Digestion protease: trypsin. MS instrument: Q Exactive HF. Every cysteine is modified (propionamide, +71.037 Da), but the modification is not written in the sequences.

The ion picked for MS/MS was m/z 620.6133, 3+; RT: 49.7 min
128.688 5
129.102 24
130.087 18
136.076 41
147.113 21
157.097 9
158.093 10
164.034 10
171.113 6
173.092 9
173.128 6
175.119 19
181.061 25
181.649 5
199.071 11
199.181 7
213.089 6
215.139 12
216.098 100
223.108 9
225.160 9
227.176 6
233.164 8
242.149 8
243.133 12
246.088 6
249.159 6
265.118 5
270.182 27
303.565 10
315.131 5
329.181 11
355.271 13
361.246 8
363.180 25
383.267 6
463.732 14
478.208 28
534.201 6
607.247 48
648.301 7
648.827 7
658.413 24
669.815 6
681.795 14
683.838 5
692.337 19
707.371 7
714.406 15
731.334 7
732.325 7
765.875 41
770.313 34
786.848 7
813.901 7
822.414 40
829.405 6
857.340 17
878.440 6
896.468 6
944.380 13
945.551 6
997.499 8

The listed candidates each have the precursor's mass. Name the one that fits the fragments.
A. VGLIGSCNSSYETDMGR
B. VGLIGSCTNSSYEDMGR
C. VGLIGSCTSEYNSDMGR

B

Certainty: almost certain
Peak annotations: [(607.247, "y5"), (136.076, "imm(Y)"), (770.313, "y6"), (478.208, "y4"), (270.182, "b3"), (363.180, "y3"), (129.102, "a2"), (175.119, "y1"), (857.340, "y7"), (944.380, "y8"), (355.271, "a4"), (158.093, "y1-NH3"), (157.097, "b2"), (383.267, "b4")]